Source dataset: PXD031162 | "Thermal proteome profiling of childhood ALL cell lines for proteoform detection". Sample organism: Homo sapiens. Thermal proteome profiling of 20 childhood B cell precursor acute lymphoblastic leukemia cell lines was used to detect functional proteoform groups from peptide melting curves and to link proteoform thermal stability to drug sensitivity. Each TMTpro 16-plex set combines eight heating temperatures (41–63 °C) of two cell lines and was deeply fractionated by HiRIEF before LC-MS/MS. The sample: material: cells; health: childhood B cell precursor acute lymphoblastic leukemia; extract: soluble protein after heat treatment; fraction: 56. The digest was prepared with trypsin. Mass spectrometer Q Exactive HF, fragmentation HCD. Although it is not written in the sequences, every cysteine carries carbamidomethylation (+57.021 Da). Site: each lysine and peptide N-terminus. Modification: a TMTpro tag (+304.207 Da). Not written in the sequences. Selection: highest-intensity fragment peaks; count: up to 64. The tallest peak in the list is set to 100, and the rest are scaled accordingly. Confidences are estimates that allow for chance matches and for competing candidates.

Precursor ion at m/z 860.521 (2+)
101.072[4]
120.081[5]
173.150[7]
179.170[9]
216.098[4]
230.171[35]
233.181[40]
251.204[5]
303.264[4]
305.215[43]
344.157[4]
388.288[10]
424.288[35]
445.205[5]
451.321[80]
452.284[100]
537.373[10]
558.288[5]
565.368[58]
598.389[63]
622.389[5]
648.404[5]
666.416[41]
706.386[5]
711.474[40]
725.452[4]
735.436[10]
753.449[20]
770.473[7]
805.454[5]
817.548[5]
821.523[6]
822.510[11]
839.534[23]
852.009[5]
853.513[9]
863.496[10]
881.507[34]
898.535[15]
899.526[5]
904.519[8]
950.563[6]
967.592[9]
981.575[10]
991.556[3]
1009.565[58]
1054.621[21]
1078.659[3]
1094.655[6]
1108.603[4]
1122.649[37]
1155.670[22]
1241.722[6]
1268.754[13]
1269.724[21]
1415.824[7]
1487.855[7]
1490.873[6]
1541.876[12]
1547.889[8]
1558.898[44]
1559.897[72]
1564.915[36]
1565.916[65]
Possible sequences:
- FLTSQQLFK: 99%
Modified residues: only the fixed ones
Chemical formula: C69[13C]14H132N14[15N]4O20
Theoretical neutral mass: 1719.0216 Da
Share of listed intensity explained: 66%
Bonds covered: 8 of 8
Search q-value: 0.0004
Source protein: Brefeldin A-inhibited guanine nucleotide-exchange protein 1 (ARFGEF1, Q9Y6D6)
Protein positions: 1673-1681
Species: Homo sapiens
Observed mass: 1719.027 Da
Residues whose order the peaks leave open: none
Peak labels:
451.321	y1
598.389	y2
711.474	y3
839.534	y4
967.592	y5
1054.621	y6
1155.670	y7
1268.754	y8
452.284	b1
565.368	b2
666.416	b3
753.449	b4
881.507	b5
1009.565	b6
1122.649	b7
1269.724	b8
821.523	y4-H2O
822.510	y4-NH3
950.563	y5-NH3
648.404	b3-H2O
735.436	b4-H2O
863.496	b5-H2O
991.556	b6-H2O
424.288	a1
537.373	a2
725.452	a4
853.513	a5
981.575	a6
1094.655	a7
1241.722	a8
852.009	prec-NH3++
216.098	internal SQ
344.157	internal SQQ
445.205	internal TSQQ
101.072	Imm-Q
120.081	Imm-F
305.215	intact tag